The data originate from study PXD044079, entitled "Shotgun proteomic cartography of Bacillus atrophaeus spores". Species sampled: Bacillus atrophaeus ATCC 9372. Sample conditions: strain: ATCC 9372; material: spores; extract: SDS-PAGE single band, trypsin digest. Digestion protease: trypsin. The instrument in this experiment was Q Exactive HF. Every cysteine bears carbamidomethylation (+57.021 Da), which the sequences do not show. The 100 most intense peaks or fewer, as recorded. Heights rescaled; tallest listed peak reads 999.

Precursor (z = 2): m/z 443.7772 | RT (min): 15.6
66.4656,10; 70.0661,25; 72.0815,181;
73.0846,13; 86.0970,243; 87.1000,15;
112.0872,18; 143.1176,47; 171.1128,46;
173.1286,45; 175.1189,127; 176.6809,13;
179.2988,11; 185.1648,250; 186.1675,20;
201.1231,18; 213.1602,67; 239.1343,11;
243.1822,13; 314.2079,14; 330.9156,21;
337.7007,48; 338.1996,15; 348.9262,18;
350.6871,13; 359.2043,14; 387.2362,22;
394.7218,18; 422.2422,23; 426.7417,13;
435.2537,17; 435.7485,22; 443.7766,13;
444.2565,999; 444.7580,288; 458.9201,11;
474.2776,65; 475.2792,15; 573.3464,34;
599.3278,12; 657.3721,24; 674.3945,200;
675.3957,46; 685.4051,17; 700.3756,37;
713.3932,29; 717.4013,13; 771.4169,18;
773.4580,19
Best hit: IVTVNGKR (prob. 99%)
Chemical formula: C38H71N13O11
Calculated mass: 885.5396 Da
Backbone bonds with an ion: 5 of 7
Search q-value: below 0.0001
Annotation: {"72.0815": "imm(V)", "73.0846": "imm(V) 13C", "86.0970": "imm(L/I)", "87.1000": "imm(L/I) 13C", "112.0872": "imm(R-NH3)", "173.1286": "VT-CO internal", "175.1189": "y1", "185.1648": "a2", "186.1675": "a2 13C", "201.1231": "VT internal", "213.1602": "b2", "314.2079": "b3", "337.7007": "y6++", "338.1996": "y6++ 13C", "387.2362": "y7++", "443.7766": "parent++", "474.2776": "y4", "475.2792": "y4 13C", "573.3464": "y5", "657.3721": "y6-NH3", "674.3945": "y6", "675.3957": "y6 13C", "773.4580": "y7"}